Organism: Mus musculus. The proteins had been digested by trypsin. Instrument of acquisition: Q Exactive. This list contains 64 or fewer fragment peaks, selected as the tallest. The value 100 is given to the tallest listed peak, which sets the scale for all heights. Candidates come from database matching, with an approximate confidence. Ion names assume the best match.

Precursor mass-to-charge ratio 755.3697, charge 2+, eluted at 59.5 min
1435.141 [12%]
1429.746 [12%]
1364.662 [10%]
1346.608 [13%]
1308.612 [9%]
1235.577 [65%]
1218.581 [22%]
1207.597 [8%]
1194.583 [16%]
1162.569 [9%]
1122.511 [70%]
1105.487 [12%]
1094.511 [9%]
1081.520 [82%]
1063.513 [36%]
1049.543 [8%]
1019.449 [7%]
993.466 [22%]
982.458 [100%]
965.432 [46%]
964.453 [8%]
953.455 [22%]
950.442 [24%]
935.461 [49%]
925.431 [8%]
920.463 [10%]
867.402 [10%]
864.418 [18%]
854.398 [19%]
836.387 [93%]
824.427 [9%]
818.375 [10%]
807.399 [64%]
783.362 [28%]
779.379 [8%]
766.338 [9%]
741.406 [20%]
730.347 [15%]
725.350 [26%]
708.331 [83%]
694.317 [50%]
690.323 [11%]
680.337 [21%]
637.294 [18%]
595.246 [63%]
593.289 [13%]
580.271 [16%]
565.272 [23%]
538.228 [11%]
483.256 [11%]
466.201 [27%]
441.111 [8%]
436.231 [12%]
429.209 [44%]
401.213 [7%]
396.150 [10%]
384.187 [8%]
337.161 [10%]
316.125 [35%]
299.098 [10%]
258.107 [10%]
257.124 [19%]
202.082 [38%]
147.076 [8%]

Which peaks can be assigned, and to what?
y1 +Q = 147.08, y6 = 783.36, y7 +A = 854.40, y8 +A = 925.43, y9 +G = 982.46, y10 +V = 1081.52, b2 +NS = 202.08, b3 +N = 316.13, b4 +L = 429.21, b9 = 864.42, b10 +E = 993.47, b11 +E = 1122.51, b12 +L = 1235.58, y2-H2O = 257.12, y2-NH3 = 258.11, y6-NH3 = 766.34, y7-H2O = 836.39, y9-H2O = 964.45, y9-NH3 = 965.43, y10-H2O = 1063.51, b3-NH3 = 299.10, b11-NH3 = 1105.49, b12-NH3 = 1218.58, b13-NH3 = 1346.61, a4 = 401.21, a12 = 1207.60, GAAH internal = 337.16, HEE internal = 396.15

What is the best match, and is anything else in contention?
NSNLVGAAHEELQQ (prob. 0.99)

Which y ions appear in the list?
y1, y6, y7, y8, y9 and y10.

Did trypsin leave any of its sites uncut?
It has none.

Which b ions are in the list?
b2, b3, b4, b9, b10, b11 and b12.

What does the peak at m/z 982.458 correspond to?
m/z 982.458: y9, the last 9 residues (GAAHEELQQ), charge 1+.